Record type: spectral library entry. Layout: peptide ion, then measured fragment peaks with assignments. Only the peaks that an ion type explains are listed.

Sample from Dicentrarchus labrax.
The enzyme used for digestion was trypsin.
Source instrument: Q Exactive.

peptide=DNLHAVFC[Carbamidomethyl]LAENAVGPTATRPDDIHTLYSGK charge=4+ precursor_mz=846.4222
244.093 13 EN internal
291.166 39 y3
308.106 10 FC[Carbamidomethyl] internal
315.130 18 AEN internal
386.168 9 AENA internal
452.224 12 a4
454.229 39 y4
479.215 12 b8 2+
480.219 22 b4
523.260 10 a5
535.760 10 b9 2+
536.257 13 b9 2+ iso1
551.257 47 b5
567.313 21 y5
591.301 8 y16 3+
650.325 50 b6
668.359 21 y6
728.338 29 b13 2+
797.394 34 b7
805.419 11 y7
886.452 37 y16 2+
914.963 100 y17 2+
918.502 26 y8
957.424 63 b8
964.496 47 y18 2+
1000.011 10 y19 2+
1033.530 19 y9
1057.037 20 y20 2+
1070.508 44 b9
1141.546 29 b10
1245.606 8 y11
1270.587 14 b11
P(correct): 90%

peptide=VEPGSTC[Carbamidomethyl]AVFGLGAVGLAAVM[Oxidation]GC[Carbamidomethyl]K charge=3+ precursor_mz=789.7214
171.113 21 AV internal
201.123 45 a2
228.134 21 GLG internal
229.118 34 b2
307.142 15 y2
364.166 29 y3
447.201 31 y4-CH4SO
511.201 36 y4
546.269 19 y5-CH4SO
574.228 13 PGSTC[Carbamidomethyl]A internal
610.267 33 y5
617.307 26 y6-CH4SO
681.305 52 y6
688.343 35 y7-CH4SO
752.341 79 y7
801.428 13 y8-CH4SO
802.344 16 b8
858.450 71 y9-CH4SO
865.429 26 y8
901.407 21 b9
922.453 100 y9
957.516 18 y10-CH4SO
1021.513 26 y10
1048.487 19 b10
1105.496 22 b11
1149.573 28 y12
P(correct): 99%